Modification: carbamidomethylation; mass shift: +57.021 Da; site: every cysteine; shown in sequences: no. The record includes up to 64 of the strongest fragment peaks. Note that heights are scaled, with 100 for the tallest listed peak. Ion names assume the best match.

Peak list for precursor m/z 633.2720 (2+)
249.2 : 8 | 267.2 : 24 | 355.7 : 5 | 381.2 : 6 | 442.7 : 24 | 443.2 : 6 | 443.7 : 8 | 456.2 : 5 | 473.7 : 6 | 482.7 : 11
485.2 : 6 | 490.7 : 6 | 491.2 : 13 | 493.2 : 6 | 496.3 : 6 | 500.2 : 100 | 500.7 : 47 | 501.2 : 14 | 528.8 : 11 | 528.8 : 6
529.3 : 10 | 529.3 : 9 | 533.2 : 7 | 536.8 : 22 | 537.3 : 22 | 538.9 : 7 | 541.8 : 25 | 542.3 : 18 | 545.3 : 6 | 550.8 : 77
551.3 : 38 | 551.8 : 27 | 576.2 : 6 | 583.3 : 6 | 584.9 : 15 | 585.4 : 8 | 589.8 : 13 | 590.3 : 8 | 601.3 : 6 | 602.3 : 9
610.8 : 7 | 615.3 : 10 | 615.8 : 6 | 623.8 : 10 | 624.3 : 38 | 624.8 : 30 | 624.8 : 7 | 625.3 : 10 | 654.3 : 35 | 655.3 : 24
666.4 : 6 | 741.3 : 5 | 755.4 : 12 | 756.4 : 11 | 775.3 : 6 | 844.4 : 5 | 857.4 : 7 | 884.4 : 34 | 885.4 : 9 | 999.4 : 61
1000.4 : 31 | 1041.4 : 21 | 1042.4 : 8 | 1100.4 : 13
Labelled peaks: 267.2 is y2+ +TF | 741.3 is y6+ | 885.4 is y8+ +SG | 1041.4 is y9+ +R | 589.8 is y10++ +H | 381.2 is b3+ +SHR | 654.3 is b6+ +SGE | 755.4 is b7+ +T | 884.4 is b8+ +E | 442.7 is b8++ | 999.4 is b9+ +D | 500.2 is b9++ | 1100.4 is b10+ +T | 550.8 is b10++ | 249.2 is y2-H2O+ | 493.2 is y4-H2O+ | 624.3 is p-H2O++ | 1000.4 is b9+ 13C | 1042.4 is y9+ 13C
Call: SHRSGETEDTF (confidence 99%)
Molecular formula: C51H76N16O22 | Mass error: -2.0 ppm | Backbone bonds with an ion: 9 of 10 | Measured neutral mass: 1264.529 Da

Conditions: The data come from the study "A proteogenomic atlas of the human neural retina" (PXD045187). Sample species: Homo sapiens. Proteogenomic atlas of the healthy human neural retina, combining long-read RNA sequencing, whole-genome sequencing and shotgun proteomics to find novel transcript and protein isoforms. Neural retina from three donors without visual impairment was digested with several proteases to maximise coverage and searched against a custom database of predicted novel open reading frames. Conditions of this sample: material: neural retina; clinical group: healthy (no visual impairment). The peptides result from digestion with chymotrypsin. Run on timsTOF Pro 2. MS2 resolution: low (0.5 m/z tolerance).